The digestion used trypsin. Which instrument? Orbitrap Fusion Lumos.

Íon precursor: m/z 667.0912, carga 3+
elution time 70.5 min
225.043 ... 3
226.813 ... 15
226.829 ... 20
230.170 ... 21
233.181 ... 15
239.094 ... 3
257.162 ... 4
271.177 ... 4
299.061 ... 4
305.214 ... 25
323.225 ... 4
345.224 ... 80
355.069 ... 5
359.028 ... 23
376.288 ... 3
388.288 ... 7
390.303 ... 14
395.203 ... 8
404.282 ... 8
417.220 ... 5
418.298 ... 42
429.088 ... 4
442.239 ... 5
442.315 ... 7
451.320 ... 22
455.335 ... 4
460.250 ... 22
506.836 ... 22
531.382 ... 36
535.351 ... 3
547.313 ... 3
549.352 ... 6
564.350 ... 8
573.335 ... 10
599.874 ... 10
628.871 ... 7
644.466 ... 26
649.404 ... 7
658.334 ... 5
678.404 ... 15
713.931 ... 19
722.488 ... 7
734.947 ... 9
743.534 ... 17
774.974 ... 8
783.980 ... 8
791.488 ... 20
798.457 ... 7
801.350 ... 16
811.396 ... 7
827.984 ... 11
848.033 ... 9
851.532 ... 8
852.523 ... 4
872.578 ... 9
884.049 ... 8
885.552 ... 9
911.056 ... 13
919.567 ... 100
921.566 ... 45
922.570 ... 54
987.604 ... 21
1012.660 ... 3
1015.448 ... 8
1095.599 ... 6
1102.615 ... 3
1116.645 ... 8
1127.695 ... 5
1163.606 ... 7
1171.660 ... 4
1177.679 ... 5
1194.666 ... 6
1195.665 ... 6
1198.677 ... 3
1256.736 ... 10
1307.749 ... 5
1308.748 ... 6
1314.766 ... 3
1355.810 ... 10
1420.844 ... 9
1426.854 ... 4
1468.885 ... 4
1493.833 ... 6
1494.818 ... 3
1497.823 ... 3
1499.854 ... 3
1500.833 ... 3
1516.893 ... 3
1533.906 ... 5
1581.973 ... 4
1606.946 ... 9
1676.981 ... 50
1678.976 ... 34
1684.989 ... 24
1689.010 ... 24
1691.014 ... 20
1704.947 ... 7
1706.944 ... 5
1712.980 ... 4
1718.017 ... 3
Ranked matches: {"(+304.21)-LLIVEDEK(+304.21)K(+304.21)": "uncertain", "(+304.21)-ILIVEDEK(+304.21)K(+304.21)": "uncertain"}
Peak labels for the leading candidate: intact tag (305.21), a1 (390.30), b1 (418.30), y2++ (442.32), y1 (451.32), y3++ (506.84), b2 (531.38), y4++ (564.35), y5++ (628.87), b3 (644.47), y6++ (678.40), y7++ (734.95), b4 (743.53), b8++ (774.97), y8++ (791.49), b5 (872.58), b6 (987.60), y3 (1012.66), b7 (1116.65), y4 (1127.70), y5 (1256.74), y6 (1355.81), y7 (1468.89), y8 (1581.97)